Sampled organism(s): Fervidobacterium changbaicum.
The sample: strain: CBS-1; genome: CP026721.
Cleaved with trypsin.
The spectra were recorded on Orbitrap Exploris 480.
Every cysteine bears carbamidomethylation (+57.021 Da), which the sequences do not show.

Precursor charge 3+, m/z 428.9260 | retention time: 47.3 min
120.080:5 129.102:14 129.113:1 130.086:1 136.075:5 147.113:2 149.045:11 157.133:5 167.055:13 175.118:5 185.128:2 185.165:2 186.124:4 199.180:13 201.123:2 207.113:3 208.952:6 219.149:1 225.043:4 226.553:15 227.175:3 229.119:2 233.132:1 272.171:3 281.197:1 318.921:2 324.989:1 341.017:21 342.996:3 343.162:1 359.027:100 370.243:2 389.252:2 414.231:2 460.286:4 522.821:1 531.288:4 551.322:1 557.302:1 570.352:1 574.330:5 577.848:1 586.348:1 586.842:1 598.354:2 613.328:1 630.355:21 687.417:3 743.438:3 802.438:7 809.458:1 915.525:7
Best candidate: LAGKLDINATIR (confident, 99%)
Cleavages seen: 9 of 11
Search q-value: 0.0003
From protein: Fructose-1,6-bisphosphatase (glpX, A0ABX5QSC3)
Protein positions: 131-142
Neutral mass: 1283.756 Da
Stretches of unproven order: G3-K4, T10-I11
Assignments:
y1 +R	175.118
y3 +TI	389.252
y4 +A	460.286
y5 +N	574.330
y6 +I	687.417
y7 +D	802.438
y8 +L	915.525
y11++ +AGK	586.348
b2 +LA	185.128
b4 +GK	370.243
b6 +LD	598.354
y3-H2O++	186.124
y5-NH3	557.302
a2	157.133
immonium R	129.113